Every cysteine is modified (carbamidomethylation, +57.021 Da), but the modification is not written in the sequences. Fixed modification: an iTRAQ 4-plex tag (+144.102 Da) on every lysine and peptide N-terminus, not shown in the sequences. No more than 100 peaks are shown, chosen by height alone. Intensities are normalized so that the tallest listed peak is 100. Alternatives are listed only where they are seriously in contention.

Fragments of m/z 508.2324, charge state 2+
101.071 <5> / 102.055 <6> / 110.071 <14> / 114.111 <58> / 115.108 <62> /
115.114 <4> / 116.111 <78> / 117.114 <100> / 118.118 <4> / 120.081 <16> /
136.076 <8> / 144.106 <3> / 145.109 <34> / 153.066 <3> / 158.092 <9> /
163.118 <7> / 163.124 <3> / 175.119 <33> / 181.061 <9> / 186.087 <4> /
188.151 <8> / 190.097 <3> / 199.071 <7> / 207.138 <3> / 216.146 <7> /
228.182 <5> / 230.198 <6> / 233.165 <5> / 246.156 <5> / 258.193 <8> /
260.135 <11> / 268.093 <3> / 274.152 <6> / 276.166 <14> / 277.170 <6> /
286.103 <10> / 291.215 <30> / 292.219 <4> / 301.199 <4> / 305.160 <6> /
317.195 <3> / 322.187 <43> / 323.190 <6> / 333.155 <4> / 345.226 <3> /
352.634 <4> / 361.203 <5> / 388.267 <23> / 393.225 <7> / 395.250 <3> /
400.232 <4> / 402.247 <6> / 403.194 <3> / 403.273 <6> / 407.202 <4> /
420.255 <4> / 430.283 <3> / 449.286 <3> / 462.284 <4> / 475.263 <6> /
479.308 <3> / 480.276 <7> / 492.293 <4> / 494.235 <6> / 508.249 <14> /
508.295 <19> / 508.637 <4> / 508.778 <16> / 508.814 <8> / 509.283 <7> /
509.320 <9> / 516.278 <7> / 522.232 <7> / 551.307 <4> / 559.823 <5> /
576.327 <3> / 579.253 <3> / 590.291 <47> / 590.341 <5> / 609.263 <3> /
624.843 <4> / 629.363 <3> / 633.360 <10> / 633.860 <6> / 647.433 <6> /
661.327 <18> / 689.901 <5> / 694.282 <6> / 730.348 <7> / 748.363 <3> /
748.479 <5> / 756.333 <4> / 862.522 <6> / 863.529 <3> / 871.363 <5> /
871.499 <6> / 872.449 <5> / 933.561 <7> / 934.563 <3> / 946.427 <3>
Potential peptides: {"DFN(deam)GDFR": "99%"}
Molecular formula: C42[13C]3H62N11[15N]O15
Monoisotopic mass: 1014.4529 Da
Error: -2.6 ppm
Matched intensity: 47%
Backbone bonds with an ion: 6 of 6
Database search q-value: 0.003
Source protein: Protein transport protein Sec23B (Sec23b, Q9D662)
Precursor neutral mass: 1014.450 Da
Order not shown by the fragments: none
Assignments:
114.111: reporter
115.108: reporter
115.114: reporter
116.111: reporter
117.114: reporter
118.118: reporter 13C
120.081: immonium F
145.109: tag ion
158.092: y1-NH3
175.119: y1
260.135: b1
305.160: y2-NH3
322.187: y2
323.190: y2 13C
407.202: b2
494.235: y4
522.232: b3
579.253: b4
609.263: y5
694.282: b5
756.333: y6

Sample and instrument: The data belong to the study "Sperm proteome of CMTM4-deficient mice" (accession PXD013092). Species of origin: Mus musculus. Conditions of this sample: material: sperm; itraq mix: Cmtm4 knockout and wild type. Digested with trypsin. Analysis was carried out on Q Exactive.